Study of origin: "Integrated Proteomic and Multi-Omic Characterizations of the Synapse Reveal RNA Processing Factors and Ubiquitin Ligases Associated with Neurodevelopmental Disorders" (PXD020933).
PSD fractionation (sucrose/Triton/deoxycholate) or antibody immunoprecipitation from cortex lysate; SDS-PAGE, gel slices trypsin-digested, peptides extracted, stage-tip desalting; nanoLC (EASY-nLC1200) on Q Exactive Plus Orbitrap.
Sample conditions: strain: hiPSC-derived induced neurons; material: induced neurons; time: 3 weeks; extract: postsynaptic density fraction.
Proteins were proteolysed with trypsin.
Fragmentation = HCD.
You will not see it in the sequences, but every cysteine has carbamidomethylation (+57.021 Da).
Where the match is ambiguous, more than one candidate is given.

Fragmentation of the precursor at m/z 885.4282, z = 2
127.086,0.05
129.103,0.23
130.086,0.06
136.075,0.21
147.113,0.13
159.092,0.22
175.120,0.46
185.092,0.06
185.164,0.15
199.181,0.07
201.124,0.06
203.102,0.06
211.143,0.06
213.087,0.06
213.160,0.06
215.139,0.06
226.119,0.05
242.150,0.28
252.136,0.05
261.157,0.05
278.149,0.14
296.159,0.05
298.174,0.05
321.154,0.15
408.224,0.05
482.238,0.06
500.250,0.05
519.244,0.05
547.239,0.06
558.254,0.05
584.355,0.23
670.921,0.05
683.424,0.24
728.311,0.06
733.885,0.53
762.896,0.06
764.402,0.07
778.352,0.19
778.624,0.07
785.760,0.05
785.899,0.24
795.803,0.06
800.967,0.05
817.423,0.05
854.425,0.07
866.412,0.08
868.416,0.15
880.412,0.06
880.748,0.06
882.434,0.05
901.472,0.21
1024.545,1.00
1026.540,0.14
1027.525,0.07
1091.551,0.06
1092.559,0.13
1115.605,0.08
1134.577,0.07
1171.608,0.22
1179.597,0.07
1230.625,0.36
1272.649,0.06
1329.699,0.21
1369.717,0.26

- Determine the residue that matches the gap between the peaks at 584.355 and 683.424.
  That is a gap of 99.069, so it matches valine (V) (residue mass 99.068).

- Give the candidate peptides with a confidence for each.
  DMGPPTFPEDVPALQR [almost certain, 99%]

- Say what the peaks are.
  175.120 -> y1 | 252.136 -> internal-GPP | 278.149 -> internal-PPT-H2O | 296.159 -> internal-PPT | 584.355 -> y5 | 683.424 -> y6 | 728.311 -> b7-H2O | 733.885 -> y13 2+ | 1024.545 -> y9 | 1171.608 -> y10 | 1272.649 -> y11 | 1369.717 -> y12